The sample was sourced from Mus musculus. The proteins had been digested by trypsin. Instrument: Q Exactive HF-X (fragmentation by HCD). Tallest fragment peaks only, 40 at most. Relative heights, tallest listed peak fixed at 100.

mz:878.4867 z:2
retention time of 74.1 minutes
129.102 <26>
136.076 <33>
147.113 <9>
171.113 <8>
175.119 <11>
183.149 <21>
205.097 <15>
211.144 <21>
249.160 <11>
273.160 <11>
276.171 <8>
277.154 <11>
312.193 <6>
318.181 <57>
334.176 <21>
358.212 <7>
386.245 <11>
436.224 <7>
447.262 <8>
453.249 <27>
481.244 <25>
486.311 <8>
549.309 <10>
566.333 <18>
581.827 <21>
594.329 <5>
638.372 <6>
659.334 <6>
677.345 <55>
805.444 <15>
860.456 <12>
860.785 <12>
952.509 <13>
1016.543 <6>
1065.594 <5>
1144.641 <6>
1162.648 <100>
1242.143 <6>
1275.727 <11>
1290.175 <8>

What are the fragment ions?
  129.102 y1-18
  136.076 immonium Y
  147.113 y1
  171.113 internal GL
  183.149 internal LP-28
  205.097 b2
  211.144 internal LP
  249.160 internal LY-28
  276.171 internal FK
  277.154 internal LY
  318.181 b3
  334.176 internal GLY
  358.212 internal PLF
  447.262 internal GLYL
  453.249 a4
  481.244 b4
  486.311 internal PLFK
  566.333 a5
  581.827 y11^2+
  594.329 b5
  638.372 y12^2+
  659.334 y7-18
  677.345 y7
  805.444 y8
  952.509 y9
  1065.594 y10
  1144.641 y11-18
  1162.648 y11
  1275.727 y12

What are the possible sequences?
FGLYLPLFKPSASTSK
How sure: 99%

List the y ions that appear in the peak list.
y1, y7, y8, y9, y10, y11 and y12.

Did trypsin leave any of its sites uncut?
The peptide contains none.